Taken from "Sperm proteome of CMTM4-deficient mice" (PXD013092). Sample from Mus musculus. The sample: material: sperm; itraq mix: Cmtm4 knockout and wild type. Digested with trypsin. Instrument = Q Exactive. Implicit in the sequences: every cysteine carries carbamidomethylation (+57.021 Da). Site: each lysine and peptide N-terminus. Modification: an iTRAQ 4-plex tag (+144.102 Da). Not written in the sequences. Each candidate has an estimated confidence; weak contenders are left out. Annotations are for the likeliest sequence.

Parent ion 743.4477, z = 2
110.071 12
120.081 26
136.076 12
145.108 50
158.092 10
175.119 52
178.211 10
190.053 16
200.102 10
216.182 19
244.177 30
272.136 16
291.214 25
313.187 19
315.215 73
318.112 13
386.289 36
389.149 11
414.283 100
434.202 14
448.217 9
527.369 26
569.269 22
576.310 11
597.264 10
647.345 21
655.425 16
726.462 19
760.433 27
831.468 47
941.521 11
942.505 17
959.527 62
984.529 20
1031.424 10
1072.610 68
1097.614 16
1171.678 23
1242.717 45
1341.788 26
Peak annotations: 175.119 y1; 576.310 y5; 647.345 y6; 760.433 y7; 831.468 y8; 959.527 y9; 1072.610 y10; 1171.678 y11; 1242.717 y12; 244.177 b1; 315.215 b2; 414.283 b3; 527.369 b4; 655.425 b5; 726.462 b6; 158.092 y1-NH3; 272.136 y2-NH3; 941.521 y9-H2O; 942.505 y9-NH3; 216.182 a1; 386.289 a3; 200.102 internal-QA; 313.187 internal-LQA; 145.108 whole tag
Possible identities:
  VAVLQALASTVNR, 0.99
Mods: only the fixed ones; Chemical formula: C62[13C]3H116N19[15N]O19; Calculated monoisotopic mass: 1484.8797 Da; Mass error: +0.8 ppm; Backbone bonds with an ion: 9 of 12; Observed mass: 1484.881 Da